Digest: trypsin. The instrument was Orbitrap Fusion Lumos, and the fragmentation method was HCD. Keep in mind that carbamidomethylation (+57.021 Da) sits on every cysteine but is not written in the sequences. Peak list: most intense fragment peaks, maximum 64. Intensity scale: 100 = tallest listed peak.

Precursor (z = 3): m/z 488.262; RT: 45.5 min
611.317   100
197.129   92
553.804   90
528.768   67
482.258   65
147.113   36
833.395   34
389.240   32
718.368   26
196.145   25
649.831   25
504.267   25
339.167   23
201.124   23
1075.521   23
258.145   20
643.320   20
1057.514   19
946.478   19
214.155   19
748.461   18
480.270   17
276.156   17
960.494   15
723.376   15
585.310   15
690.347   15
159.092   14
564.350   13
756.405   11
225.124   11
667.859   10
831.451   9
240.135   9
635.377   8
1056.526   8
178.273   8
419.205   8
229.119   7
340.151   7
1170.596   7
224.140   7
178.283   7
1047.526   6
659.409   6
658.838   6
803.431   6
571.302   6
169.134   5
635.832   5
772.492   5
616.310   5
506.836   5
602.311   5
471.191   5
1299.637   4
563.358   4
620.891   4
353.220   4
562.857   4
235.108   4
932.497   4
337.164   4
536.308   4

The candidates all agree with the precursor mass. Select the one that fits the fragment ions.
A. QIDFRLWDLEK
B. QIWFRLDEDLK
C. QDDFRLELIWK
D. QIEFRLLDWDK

A (QIDFRLWDLEK). For the b and y ions, the match counts are 11 for A, 5 for B, 3 for C and 4 for D.

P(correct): 99%
Fragment annotation: 147.113 -> y1, 276.156 -> y2, 389.240 -> y3, 504.267 -> y4, 690.347 -> y5, 803.431 -> y6, 480.270 -> y7^2, 553.804 -> y8^2, 611.317 -> y9^2, 667.859 -> y10^2, 658.838 -> b10^2, 258.145 -> y2-H2O, 337.164 -> y5-NH3^2, 602.311 -> y9-H2O^2, 224.140 -> b2-H2O, 225.124 -> b2-NH3, 339.167 -> b3-H2O, 340.151 -> b3-NH3, 643.320 -> b5-NH3, 756.405 -> b6-NH3, 1056.526 -> b8-H2O, 1057.514 -> b8-NH3, 528.768 -> b8-H2O^2, 1170.596 -> b9-NH3, 585.310 -> b9-H2O^2, 1299.637 -> b10-NH3, 649.831 -> b10-H2O^2, 214.155 -> a2, 482.258 -> precursor-H2O^3, 201.124 -> int. ID-CO, 229.119 -> int. ID, 419.205 -> int. DFR, 571.302 -> int. RLWD, 159.092 -> immonium W